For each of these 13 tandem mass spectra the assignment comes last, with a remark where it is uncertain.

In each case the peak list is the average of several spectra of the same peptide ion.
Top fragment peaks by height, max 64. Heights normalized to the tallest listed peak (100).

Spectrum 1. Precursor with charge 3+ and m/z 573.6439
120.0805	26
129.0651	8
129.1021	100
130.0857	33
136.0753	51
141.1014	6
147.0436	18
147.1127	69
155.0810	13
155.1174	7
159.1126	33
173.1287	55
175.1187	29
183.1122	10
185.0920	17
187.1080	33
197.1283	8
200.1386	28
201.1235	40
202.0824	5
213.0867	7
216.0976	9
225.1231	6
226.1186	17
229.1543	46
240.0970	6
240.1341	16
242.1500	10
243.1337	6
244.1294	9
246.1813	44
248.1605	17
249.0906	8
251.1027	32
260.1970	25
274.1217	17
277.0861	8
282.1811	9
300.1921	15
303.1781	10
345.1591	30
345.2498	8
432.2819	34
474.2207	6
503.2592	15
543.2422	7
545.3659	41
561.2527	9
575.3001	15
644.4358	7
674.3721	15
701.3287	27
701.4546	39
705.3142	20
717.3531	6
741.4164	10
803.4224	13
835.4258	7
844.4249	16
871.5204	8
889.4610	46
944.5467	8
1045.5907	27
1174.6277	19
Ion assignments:
| m/z | ion |
|---|---|
| 129.1021 | y1-H2O |
| 130.0857 | y1-NH3 |
| 147.1127 | y1 |
| 159.1126 | SV-CO internal |
| 173.1287 | y3²⁺ |
| 183.1122 | b2-H2O |
| 187.1080 | SV internal |
| 201.1235 | b2 |
| 216.0976 | TN internal |
| 229.1543 | y2-NH3 |
| 244.1294 | DK internal |
| 246.1813 | y2 |
| 282.1811 | VLS-H2O internal |
| 300.1921 | VLS internal |
| 345.2498 | y3 |
| 432.2819 | y4 |
| 474.2207 | TDKE internal |
| 545.3659 | y5 |
| 644.4358 | y6 |
| 701.4546 | y7 |
| 803.4224 | y15²⁺ |
| 944.5467 | y9 |
| 1045.5907 | y10 |
| 1174.6277 | y11 |
What it could be:
* ISTDKETNEGVLSVVK (high)
Source protein: Desmocollin-3 (DSC3, Q14574); Location: 406-421; Stretches of unproven order: T3-K5, N8-E9

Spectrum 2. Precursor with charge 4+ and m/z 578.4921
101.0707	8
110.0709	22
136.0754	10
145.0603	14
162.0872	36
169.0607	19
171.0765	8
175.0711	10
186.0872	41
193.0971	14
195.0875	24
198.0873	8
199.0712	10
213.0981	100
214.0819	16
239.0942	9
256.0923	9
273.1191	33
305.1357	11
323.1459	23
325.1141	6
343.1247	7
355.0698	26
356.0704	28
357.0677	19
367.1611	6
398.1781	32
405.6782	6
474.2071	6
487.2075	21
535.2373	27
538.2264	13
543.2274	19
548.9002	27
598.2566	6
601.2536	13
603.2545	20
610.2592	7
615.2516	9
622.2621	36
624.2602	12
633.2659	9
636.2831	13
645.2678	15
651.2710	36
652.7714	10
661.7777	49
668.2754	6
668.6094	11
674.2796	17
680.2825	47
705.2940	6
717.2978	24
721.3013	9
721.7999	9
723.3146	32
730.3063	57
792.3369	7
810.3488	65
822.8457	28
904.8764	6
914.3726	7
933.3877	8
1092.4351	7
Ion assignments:
| m/z | ion |
|---|---|
| 101.0707 | imm(Q) |
| 110.0709 | imm(H) |
| 136.0754 | imm(Y) |
| 145.0603 | b2 |
| 175.0711 | SS internal |
| 186.0872 | GQ internal |
| 195.0875 | y2-H2O |
| 213.0981 | y2 |
| 256.0923 | b3-NH3 |
| 273.1191 | b3 |
| 323.1459 | y3-H2O |
| 343.1247 | b4-NH3 |
| 398.1781 | y4 |
| 405.6782 | y8²⁺ |
| 474.2071 | y9²⁺ |
| 487.2075 | y15³⁺ |
| 535.2373 | y5 |
| 548.9002 | y17³⁺ |
| 603.2545 | y18³⁺ |
| 622.2621 | y19³⁺ |
| 624.2602 | y13-H2O²⁺ |
| 633.2659 | y13²⁺ |
| 636.2831 | y6 |
| 651.2710 | y20³⁺ |
| 652.7714 | y14-H2O²⁺ |
| 661.7777 | y14²⁺ |
| 680.2825 | y21³⁺ |
| 721.3013 | y15-H2O²⁺ |
| 721.7999 | y15-NH3²⁺ |
| 723.3146 | y7 |
| 730.3063 | y15²⁺ |
| 792.3369 | y8-H2O |
| 810.3488 | y8 |
| 822.8457 | y17²⁺ |
What it could be:
* SGQSSGYGQHGSSSGHSSTHGQHG (high)
Source protein: Hornerin (HRNR, Q86YZ3); Stretches of unproven order: S1-G2, G8-Q9, S12-G15, G21-Q22, H23-G24

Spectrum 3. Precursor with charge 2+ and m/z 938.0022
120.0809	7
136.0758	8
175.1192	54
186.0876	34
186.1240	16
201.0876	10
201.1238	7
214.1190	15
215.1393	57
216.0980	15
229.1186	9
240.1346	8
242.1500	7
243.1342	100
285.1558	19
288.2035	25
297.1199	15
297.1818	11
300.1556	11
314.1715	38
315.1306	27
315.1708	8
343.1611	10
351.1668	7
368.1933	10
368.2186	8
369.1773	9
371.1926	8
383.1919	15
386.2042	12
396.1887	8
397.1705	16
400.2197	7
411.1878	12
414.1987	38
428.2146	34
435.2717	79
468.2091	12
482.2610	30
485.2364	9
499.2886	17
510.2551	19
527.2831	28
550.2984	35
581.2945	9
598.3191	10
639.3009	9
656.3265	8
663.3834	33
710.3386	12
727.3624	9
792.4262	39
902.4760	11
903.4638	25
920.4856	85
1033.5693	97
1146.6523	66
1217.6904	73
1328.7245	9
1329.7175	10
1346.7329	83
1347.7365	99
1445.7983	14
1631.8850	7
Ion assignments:
| m/z | ion |
|---|---|
| 175.1192 | y1 |
| 201.0876 | b2 |
| 288.2035 | y2 |
| 300.1556 | b3 |
| 482.2610 | b5-H2O |
| 639.3009 | b13-NH3²⁺ |
What it could be:
* EAVLSQSQHSLGGHRLR (medium)

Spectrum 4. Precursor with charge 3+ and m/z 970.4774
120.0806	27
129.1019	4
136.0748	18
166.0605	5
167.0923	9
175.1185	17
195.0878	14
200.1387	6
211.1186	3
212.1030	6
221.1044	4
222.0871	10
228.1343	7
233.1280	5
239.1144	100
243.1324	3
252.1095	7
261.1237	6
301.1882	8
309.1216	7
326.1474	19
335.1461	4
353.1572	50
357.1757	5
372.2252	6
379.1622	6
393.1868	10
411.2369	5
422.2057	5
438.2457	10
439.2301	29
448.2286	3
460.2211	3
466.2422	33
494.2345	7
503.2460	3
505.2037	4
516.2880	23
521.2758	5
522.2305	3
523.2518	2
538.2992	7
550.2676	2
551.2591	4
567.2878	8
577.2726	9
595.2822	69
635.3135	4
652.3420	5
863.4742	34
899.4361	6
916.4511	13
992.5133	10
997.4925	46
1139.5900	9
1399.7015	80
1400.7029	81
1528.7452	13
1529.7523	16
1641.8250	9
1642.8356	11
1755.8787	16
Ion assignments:
| m/z | ion |
|---|---|
| 120.0806 | imm(F) |
| 136.0748 | imm(Y) |
| 175.1185 | y1 |
| 200.1387 | QV-CO internal |
| 228.1343 | QV internal |
| 233.1280 | PY-CO internal |
| 239.1144 | b2-H2O |
| 243.1324 | LE internal |
| 252.1095 | HN internal |
| 261.1237 | PY internal |
| 335.1461 | THN-H2O internal |
| 353.1572 | THN internal |
| 357.1757 | NLE internal |
| 466.2422 | THNL internal |
| 494.2345 | HNLE internal |
| 503.2460 | LEPY internal |
| 516.2880 | y4 |
| 863.4742 | y7 |
| 899.4361 | b8-NH3 |
| 916.4511 | b8 |
| 992.5133 | y8 |
| 997.4925 | y16²⁺ |
| 1139.5900 | y9 |
| 1399.7015 | y11 |
| 1400.7029 | y11 iso1 |
| 1528.7452 | y12 |
| 1529.7523 | y12 iso1 |
| 1641.8250 | y13 |
| 1642.8356 | y13 iso1 |
| 1755.8787 | y14 |
What it could be:
* QQVDTSTRTHNLEPYFESFINNLR (fairly high)
Source protein: Keratin, type II cytoskeletal 1 (KRT1, P04264); Location: 216-239; Stretches of unproven order: Q1-R8, T9-H10, P14-Y15, S18-I20, N21-L23

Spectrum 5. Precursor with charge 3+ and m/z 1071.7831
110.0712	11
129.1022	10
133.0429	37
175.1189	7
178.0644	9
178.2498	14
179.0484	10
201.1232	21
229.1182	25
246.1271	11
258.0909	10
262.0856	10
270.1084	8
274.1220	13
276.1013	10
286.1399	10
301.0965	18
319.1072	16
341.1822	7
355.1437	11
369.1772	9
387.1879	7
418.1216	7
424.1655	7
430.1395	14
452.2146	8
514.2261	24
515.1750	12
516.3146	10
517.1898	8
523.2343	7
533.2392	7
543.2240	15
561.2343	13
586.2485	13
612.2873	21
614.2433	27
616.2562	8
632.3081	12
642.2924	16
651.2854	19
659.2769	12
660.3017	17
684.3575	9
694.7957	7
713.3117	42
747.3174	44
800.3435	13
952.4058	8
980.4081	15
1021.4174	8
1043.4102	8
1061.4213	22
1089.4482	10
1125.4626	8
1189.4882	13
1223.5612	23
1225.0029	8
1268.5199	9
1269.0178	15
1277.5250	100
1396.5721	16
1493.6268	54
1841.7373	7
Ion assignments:
| m/z | ion |
|---|---|
| 110.0712 | imm(H) |
| 133.0429 | imm(C(cam)) |
| 201.1232 | a2 |
| 229.1182 | b2 |
| 246.1271 | C[+57.0215]L-CO internal |
| 258.0909 | PC[+57.0215] internal |
| 262.0856 | TC[+57.0215] internal |
| 274.1220 | C[+57.0215]L internal |
| 286.1399 | b3 |
| 301.0965 | GTC[+57.0215]-H2O internal |
| 319.1072 | GTC[+57.0215] internal |
| 355.1437 | PPC[+57.0215] internal |
| 369.1772 | b4-H2O |
| 387.1879 | b4 |
| 418.1216 | PC[+57.0215]C[+57.0215] internal |
| 514.2261 | y5 |
| 515.1750 | PPC[+57.0215]C[+57.0215] internal |
| 517.1898 | PC[+57.0215]C[+57.0215]V internal |
| 614.2433 | PPC[+57.0215]C[+57.0215]V internal |
| 616.2562 | PC[+57.0215]C[+57.0215]VV internal |
| 632.3081 | a6 |
| 642.2924 | b6-H2O |
| 651.2854 | y6 |
| 660.3017 | b6 |
| 713.3117 | PPC[+57.0215]C[+57.0215]VV internal |
| 747.3174 | y13²⁺ |
| 1268.5199 | y22-H2O²⁺ |
| 1269.0178 | y22-NH3²⁺ |
| 1277.5250 | y22²⁺ |
| 1396.5721 | y12 |
| 1493.6268 | y13 |
| 1841.7373 | y16 |
What it could be:
* VEGTC[+57.0215]LPPC[+57.0215]C[+57.0215]VVSC[+57.0215]TPPSC[+57.0215]C[+57.0215]QLHHAEAS (fairly high)
Source protein: Keratin-associated protein 1-1 (KRTAP1-1, Q07627); Location: 125-152; Stretches of unproven order: V1-E2, C5-L6, P7-V12, S13-T15, P17-L22, H24-S28

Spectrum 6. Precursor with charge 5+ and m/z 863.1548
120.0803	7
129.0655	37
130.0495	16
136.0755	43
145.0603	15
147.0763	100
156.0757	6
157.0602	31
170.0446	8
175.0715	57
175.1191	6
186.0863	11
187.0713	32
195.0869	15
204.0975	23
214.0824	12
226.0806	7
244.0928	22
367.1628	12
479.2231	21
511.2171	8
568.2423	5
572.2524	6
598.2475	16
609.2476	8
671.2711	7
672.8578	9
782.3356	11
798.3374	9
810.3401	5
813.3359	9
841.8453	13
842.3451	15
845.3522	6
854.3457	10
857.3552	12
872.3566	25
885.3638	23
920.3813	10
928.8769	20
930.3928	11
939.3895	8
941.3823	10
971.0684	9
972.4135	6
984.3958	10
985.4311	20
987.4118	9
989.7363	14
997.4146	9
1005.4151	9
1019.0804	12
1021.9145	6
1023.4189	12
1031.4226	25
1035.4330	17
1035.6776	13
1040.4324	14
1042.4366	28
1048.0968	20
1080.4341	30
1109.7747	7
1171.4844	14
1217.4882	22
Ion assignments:
| m/z | ion |
|---|---|
| 120.0803 | imm(F) |
| 129.0655 | y1-H2O |
| 130.0495 | y1-NH3 |
| 136.0755 | imm(Y) |
| 145.0603 | SG internal |
| 147.0763 | y1 |
| 157.0602 | b2-H2O |
| 175.0715 | b2 |
| 186.0863 | y2-H2O |
| 187.0713 | y2-NH3 |
| 195.0869 | HG internal |
| 204.0975 | y2 |
| 244.0928 | b3-H2O |
| 367.1628 | y3 |
| 511.2171 | y5 |
| 598.2475 | y6 |
| 609.2476 | y13²⁺ |
| 671.2711 | b7 |
| 798.3374 | y16²⁺ |
| 841.8453 | y17²⁺ |
| 842.3451 | y17²⁺ iso1 |
| 854.3457 | b10-H2O |
| 872.3566 | b10 |
| 885.3638 | y18²⁺ |
| 920.3813 | y19-NH3²⁺ |
| 928.8769 | y19²⁺ |
| 984.3958 | y20-NH3²⁺ |
| 985.4311 | b11 |
| 989.7363 | b31³⁺ |
| 1005.4151 | b21²⁺ |
| 1023.4189 | y11 |
| 1040.4324 | b22-NH3²⁺ |
| 1042.4366 | b12 |
| 1080.4341 | y12 |
| 1109.7747 | y34³⁺ |
| 1171.4844 | b13 |
| 1217.4882 | y13 |
What it could be:
* SSSSGQHGSGLGESSGFGHHESSSGQSSSYSQHGSGSGHSSGYGQ (fairly high)
Source protein: Hornerin (HRNR, Q86YZ3); Stretches of unproven order: S3-H7, G8-G10, S14-E21, S22-Q26, Y30-S31, S35-H39, S41-G42

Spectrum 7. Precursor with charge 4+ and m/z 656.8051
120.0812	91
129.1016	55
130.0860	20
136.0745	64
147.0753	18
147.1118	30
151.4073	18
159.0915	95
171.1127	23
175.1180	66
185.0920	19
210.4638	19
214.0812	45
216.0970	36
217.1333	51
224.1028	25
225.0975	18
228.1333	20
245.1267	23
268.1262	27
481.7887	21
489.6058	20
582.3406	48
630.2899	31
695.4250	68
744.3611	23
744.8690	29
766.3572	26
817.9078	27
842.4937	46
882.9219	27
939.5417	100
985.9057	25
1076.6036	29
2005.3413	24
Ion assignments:
| m/z | ion |
|---|---|
| 120.0812 | imm(F) |
| 175.1180 | y1 |
| 185.0920 | SP internal |
| 214.0812 | b3-H2O |
| 216.0970 | TN internal |
| 217.1333 | PF-CO internal |
| 245.1267 | PF internal |
| 582.3406 | y4 |
| 695.4250 | y5 |
| 817.9078 | y12²⁺ |
| 842.4937 | y6 |
| 939.5417 | y7 |
| 1076.6036 | y8 |
What it could be:
* GSSPTSTNEEFHC[+57.0215]NHPFLFFIR (fairly high)
Source protein: Serpin B3 (SERPINB3, P29508); Location: 353-374; Stretches of unproven order: G1-E10, F11-N14, F19-I21

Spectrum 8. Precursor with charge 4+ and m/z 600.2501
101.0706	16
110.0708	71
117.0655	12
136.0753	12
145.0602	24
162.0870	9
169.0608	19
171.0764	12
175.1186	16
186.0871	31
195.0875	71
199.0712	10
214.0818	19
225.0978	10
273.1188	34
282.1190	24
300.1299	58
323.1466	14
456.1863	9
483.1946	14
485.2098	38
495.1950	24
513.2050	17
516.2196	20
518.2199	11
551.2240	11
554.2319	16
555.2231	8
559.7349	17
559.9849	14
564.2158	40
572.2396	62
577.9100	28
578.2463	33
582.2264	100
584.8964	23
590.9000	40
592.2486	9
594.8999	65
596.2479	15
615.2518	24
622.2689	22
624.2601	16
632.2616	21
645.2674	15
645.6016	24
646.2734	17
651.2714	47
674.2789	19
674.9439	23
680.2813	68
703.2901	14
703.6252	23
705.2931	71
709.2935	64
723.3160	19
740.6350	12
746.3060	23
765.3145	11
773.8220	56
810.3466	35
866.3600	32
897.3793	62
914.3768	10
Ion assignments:
| m/z | ion |
|---|---|
| 101.0706 | imm(Q) |
| 110.0708 | imm(H) |
| 117.0655 | a2 |
| 136.0753 | imm(Y) |
| 145.0602 | b2 |
| 186.0871 | GQ internal |
| 195.0875 | HG internal |
| 225.0978 | HS internal |
| 273.1188 | b3 |
| 282.1190 | y3-H2O |
| 300.1299 | y3 |
| 323.1466 | GQH internal |
| 485.2098 | y5 |
| 516.2196 | y16³⁺ |
| 577.9100 | y18³⁺ |
| 578.2463 | y18³⁺ iso1 |
| 622.2689 | y6 |
| 624.2601 | y13-H2O²⁺ |
| 632.2616 | y19³⁺ |
| 651.2714 | y20³⁺ |
| 680.2813 | y21³⁺ |
| 705.2931 | y15²⁺ |
| 709.2935 | y22³⁺ |
| 723.3160 | y7 |
| 765.3145 | y16-NH3²⁺ |
| 773.8220 | y16²⁺ |
| 810.3466 | y8 |
| 866.3600 | y18²⁺ |
| 897.3793 | y9 |
What it could be:
* SGQSSGYGQHGSSSGHSSTHGQHGS (high)
Source protein: Hornerin (HRNR, Q86YZ3); Stretches of unproven order: S1-G2, G8-Q9, G11-H16, G21-Q22, H23-S25

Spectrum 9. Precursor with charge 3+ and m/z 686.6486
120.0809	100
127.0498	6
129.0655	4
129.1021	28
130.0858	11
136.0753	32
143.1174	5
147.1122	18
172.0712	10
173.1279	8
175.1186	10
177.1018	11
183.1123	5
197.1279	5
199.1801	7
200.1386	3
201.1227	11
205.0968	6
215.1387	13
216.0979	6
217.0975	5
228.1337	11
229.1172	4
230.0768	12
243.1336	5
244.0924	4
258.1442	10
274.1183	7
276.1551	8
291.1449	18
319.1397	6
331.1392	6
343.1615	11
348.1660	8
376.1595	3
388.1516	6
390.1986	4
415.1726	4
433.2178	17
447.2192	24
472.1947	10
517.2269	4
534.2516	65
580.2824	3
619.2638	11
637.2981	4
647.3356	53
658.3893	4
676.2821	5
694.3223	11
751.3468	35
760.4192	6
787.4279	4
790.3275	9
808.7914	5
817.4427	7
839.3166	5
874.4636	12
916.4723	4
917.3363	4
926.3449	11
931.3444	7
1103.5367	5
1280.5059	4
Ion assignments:
| m/z | ion |
|---|---|
| 120.0809 | imm(F) |
| 129.1021 | y1-H2O |
| 130.0858 | y1-NH3 |
| 147.1122 | y1 |
| 172.0712 | b3 |
| 173.1279 | LS-CO internal |
| 177.1018 | GF-CO internal |
| 183.1123 | LS-H2O internal |
| 201.1227 | LS internal |
| 205.0968 | GF internal |
| 216.0979 | NE-CO internal |
| 228.1337 | GGL internal |
| 230.0768 | GGD internal |
| 244.0924 | NE internal |
| 258.1442 | y2-H2O |
| 276.1551 | y2 |
| 291.1449 | a4 |
| 319.1397 | b4 |
| 343.1615 | DGGL internal |
| 348.1660 | a5 |
| 376.1595 | b5 |
| 388.1516 | SGNE internal |
| 390.1986 | y3 |
| 415.1726 | b6-H2O |
| 447.2192 | y4 |
| 472.1947 | b7-H2O |
| 517.2269 | y5-NH3 |
| 534.2516 | y5 |
| 619.2638 | b8-H2O |
| 647.3356 | y6 |
| 676.2821 | b9-H2O |
| 760.4192 | y7 |
| 790.3275 | b11-H2O |
| 817.4427 | y8 |
| 874.4636 | y9 |
| 1103.5367 | y12 |
| 1280.5059 | b17-H2O |
What it could be:
* GGGFGGGFGGGFGGDGGLLSGNEK (high)
Source protein: Keratin, type I cytoskeletal 10 (KRT10, P13645); Location: 124-147; Stretches of unproven order: G6-F12, G13-D15

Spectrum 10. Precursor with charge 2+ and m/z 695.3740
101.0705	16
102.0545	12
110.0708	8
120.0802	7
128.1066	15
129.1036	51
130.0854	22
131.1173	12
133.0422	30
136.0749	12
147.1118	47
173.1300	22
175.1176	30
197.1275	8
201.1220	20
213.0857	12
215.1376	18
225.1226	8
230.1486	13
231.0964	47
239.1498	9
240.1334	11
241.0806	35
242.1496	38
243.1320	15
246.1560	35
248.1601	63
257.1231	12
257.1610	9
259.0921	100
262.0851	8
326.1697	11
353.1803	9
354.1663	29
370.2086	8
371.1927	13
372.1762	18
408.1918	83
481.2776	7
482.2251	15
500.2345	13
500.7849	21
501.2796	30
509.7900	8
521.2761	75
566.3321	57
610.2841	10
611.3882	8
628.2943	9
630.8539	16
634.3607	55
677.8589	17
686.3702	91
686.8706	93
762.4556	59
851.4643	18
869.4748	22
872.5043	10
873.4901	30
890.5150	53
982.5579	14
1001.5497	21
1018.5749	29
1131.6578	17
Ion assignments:
| m/z | ion |
|---|---|
| 101.0705 | imm(Q) |
| 102.0545 | a1 |
| 129.1036 | y1-H2O |
| 130.0854 | y1-NH3 |
| 133.0422 | imm(C(cam)) |
| 147.1118 | y1 |
| 215.1376 | EL-CO internal |
| 225.1226 | EL-H2O internal |
| 230.1486 | y2-H2O |
| 231.0964 | a2 |
| 241.0806 | b2-H2O |
| 242.1496 | LQ internal |
| 243.1320 | EL internal |
| 248.1601 | y2 |
| 257.1231 | QQ internal |
| 257.1610 | QK internal |
| 259.0921 | b2 |
| 262.0851 | C[+57.0215]T internal |
| 353.1803 | ELQ-H2O internal |
| 354.1663 | b3-H2O |
| 370.2086 | LQQ internal |
| 371.1927 | ELQ internal |
| 372.1762 | b3 |
| 408.1918 | y3 |
| 482.2251 | b4-H2O |
| 500.2345 | b4 |
| 500.7849 | y8-H2O²⁺ |
| 501.2796 | y8-NH3²⁺ |
| 509.7900 | y8²⁺ |
| 521.2761 | y4 |
| 566.3321 | y9²⁺ |
| 610.2841 | b5-H2O |
| 628.2943 | b5 |
| 630.8539 | y10²⁺ |
| 634.3607 | y5 |
| 686.3702 | prec-H2O²⁺ |
| 686.8706 | prec-H2O²⁺ iso1 |
| 762.4556 | y6 |
| 851.4643 | b7-H2O |
| 869.4748 | b7 |
| 872.5043 | y7-H2O |
| 873.4901 | y7-NH3 |
| 890.5150 | y7 |
| 982.5579 | b8 |
| 1001.5497 | y8-NH3 |
| 1018.5749 | y8 |
| 1131.6578 | y9 |
What it could be:
* EELQQKILC[+57.0215]TK (high)
Stretches of unproven order: none

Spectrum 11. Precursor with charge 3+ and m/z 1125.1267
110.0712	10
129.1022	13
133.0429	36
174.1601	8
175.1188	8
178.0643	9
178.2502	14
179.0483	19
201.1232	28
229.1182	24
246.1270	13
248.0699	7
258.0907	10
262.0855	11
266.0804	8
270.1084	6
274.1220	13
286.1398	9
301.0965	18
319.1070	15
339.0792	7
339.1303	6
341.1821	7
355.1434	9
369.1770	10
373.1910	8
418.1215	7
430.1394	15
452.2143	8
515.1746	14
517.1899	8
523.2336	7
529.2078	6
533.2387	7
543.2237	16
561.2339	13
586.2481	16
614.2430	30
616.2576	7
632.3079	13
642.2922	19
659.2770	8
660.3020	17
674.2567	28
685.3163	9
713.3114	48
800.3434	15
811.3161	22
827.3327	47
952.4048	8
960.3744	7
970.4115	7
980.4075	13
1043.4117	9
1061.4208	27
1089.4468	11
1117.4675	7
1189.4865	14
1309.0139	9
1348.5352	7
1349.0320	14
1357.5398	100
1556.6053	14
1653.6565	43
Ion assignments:
| m/z | ion |
|---|---|
| 110.0712 | imm(H) |
| 133.0429 | imm(C(cam)) |
| 179.0483 | y1 |
| 201.1232 | a2 |
| 229.1182 | b2 |
| 246.1270 | C[+57.0215]L-CO internal |
| 248.0699 | y2-H2O |
| 258.0907 | PC[+57.0215] internal |
| 262.0855 | TC[+57.0215] internal |
| 266.0804 | y2 |
| 274.1220 | C[+57.0215]L internal |
| 286.1398 | b3 |
| 319.1070 | y3-H2O |
| 355.1434 | PPC[+57.0215] internal |
| 369.1770 | b4-H2O |
| 418.1215 | PC[+57.0215]C[+57.0215] internal |
| 515.1746 | PPC[+57.0215]C[+57.0215] internal |
| 517.1899 | PC[+57.0215]C[+57.0215]V internal |
| 529.2078 | b5-H2O |
| 614.2430 | PPC[+57.0215]C[+57.0215]V internal |
| 616.2576 | PC[+57.0215]C[+57.0215]VV internal |
| 632.3079 | a6 |
| 642.2922 | b6-H2O |
| 660.3020 | b6 |
| 674.2567 | y6 |
| 713.3114 | PPC[+57.0215]C[+57.0215]VV internal |
| 811.3161 | y7 |
| 827.3327 | y14²⁺ |
| 1309.0139 | y22²⁺ |
| 1348.5352 | y23-H2O²⁺ |
| 1349.0320 | y23-NH3²⁺ |
| 1357.5398 | y23²⁺ |
| 1556.6053 | y13 |
| 1653.6565 | y14 |
What it could be:
* VEGTC[+57.0215]LPPC[+57.0215]C[+57.0215]VVSC[+57.0215]TPPSC[+57.0215]C[+57.0215]QLHHAEASC[+57.0215] (fairly high)
Source protein: Keratin-associated protein 1-1 (KRTAP1-1, Q07627); Location: 125-153; Stretches of unproven order: V1-E2, T4-L6, P8-T15, P17-L22, H24-A27

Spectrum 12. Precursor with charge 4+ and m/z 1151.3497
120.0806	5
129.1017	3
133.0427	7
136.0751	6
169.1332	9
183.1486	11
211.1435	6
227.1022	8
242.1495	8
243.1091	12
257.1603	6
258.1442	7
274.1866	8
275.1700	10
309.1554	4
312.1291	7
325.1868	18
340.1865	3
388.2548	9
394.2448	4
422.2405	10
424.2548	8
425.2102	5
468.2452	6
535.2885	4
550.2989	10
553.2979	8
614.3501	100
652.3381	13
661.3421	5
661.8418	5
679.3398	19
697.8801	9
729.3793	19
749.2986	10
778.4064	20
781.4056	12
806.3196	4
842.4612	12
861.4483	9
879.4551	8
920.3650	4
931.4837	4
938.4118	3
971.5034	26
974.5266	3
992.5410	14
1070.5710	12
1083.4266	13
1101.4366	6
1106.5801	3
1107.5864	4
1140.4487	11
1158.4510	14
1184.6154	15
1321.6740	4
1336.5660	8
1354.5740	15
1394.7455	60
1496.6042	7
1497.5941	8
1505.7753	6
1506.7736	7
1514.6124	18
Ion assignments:
| m/z | ion |
|---|---|
| 120.0806 | imm(F) |
| 129.1017 | y1-H2O |
| 133.0427 | imm(C(cam)) |
| 183.1486 | PL-CO internal |
| 211.1435 | PL internal |
| 227.1022 | PE internal |
| 242.1495 | IQ internal |
| 257.1603 | y2-H2O |
| 258.1442 | y2-NH3 |
| 275.1700 | y2 |
| 309.1554 | PPGG internal |
| 325.1868 | PLN internal |
| 340.1865 | PEI internal |
| 388.2548 | y3 |
| 422.2405 | PPGGI internal |
| 424.2548 | PLNV internal |
| 468.2452 | PEIQ internal |
| 553.2979 | PLNVE internal |
| 614.3501 | y5 |
| 697.8801 | y12²⁺ |
| 729.3793 | y6 |
| 842.4612 | y7 |
| 971.5034 | y8 |
| 1070.5710 | y9 |
| 1184.6154 | y10 |
| 1394.7455 | y12 |
What it could be:
* M[+15.9949]FGSVALGSVC[+57.0215]PSLC[+57.0215]PPGGIHQVTINKSLLAPLNVELDPEIQK (low)

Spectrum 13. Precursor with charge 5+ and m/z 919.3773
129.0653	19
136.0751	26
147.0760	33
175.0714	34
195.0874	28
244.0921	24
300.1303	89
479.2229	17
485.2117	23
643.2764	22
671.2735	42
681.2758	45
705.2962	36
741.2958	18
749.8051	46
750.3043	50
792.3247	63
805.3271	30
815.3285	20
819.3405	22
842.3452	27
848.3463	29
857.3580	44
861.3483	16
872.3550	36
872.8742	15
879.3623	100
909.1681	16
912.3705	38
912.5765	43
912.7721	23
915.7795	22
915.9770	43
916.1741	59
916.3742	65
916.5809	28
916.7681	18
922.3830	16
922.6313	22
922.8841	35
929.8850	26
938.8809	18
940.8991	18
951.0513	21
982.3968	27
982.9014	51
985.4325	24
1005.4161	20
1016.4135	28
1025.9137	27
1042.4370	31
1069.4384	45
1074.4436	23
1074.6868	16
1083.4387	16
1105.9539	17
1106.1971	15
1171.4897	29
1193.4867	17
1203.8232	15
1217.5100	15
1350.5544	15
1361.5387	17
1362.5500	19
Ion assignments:
| m/z | ion |
|---|---|
| 136.0751 | imm(Y) |
| 147.0760 | a2 |
| 175.0714 | b2 |
| 195.0874 | HG internal |
| 244.0921 | b3-H2O |
| 300.1303 | y3 |
| 485.2117 | y5 |
| 643.2764 | a7 |
| 671.2735 | b7 |
| 681.2758 | y15²⁺ |
| 705.2962 | y7 |
| 741.2958 | y16-NH3²⁺ |
| 749.8051 | y16²⁺ |
| 750.3043 | y16²⁺ iso1 |
| 792.3247 | y8 |
| 805.3271 | y17-NH3²⁺ |
| 815.3285 | b9 |
| 819.3405 | b26³⁺ |
| 848.3463 | b27³⁺ |
| 857.3580 | y18²⁺ |
| 861.3483 | y9-H2O |
| 872.3550 | b10 |
| 879.3623 | y9 |
| 915.7795 | prec-H2O⁵⁺ |
| 915.9770 | prec-NH3⁵⁺ |
| 916.1741 | prec-NH3⁵⁺ iso1 |
| 916.3742 | prec-NH3⁵⁺ iso2 |
| 916.5809 | prec-NH3⁵⁺ iso3 |
| 929.8850 | y19-H2O²⁺ |
| 938.8809 | y19²⁺ |
| 940.8991 | b20²⁺ |
| 982.3968 | y20²⁺ |
| 982.9014 | y20²⁺ iso1 |
| 985.4325 | b11 |
| 1005.4161 | b21²⁺ |
| 1016.4135 | y10 |
| 1025.9137 | y21²⁺ |
| 1069.4384 | y22²⁺ |
| 1083.4387 | y33³⁺ |
| 1171.4897 | b13 |
| 1350.5544 | b29-NH3²⁺ |
| 1361.5387 | y15 |
| 1362.5500 | y15 iso1 |
What it could be:
* SSSSGQHGSGLGESSGFGHHESSSGQSSSYSQHGSGSGHSSGYGQHGS (high)
Source protein: Hornerin (HRNR, Q86YZ3); Stretches of unproven order: S3-H7, G8-S9, G12-E13, G16-H20, S22-Q26, S31-Q32, G34-G38, G42-Y43, G44-Q45, H46-S48

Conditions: Sample organism: Homo sapiens. Peptide fragmentation: HCD.